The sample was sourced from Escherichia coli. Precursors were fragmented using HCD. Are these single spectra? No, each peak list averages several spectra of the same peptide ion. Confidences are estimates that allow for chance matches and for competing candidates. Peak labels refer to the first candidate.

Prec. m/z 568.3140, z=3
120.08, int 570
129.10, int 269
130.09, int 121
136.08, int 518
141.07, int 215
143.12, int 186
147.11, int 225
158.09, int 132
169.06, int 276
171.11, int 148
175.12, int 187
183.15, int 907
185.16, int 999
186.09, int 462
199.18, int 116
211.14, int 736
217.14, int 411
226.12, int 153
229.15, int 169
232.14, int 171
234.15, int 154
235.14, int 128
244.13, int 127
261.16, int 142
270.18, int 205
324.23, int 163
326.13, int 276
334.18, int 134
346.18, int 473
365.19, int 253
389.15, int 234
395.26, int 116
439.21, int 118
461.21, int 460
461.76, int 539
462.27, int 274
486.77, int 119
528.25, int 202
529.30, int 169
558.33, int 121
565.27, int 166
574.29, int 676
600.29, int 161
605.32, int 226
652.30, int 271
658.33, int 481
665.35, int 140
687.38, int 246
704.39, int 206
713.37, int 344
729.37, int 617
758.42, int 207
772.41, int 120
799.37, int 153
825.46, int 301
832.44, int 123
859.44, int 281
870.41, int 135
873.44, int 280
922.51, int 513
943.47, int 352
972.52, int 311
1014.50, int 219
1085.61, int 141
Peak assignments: y1 (147.11), y2 (261.16), y6 (772.41), y7 (859.44), y8 (972.52), y8^2+ (486.77), y9 (1085.61), b2 (186.09), b12^2+ (665.35), y1-H2O (129.10), y1-NH3 (130.09), y2-NH3 (244.13), b2-NH3 (169.06), b4-NH3 (389.15), a2 (158.09), int. GIV (270.18), int. YGI (334.18), immonium F (120.08), immonium Y (136.08)
Candidate peptides:
* ANYGIVILSHNFLNK 99%
Mods: none | Elemental formula: C79H123N21O21 | Calculated mass: 1701.9202 Da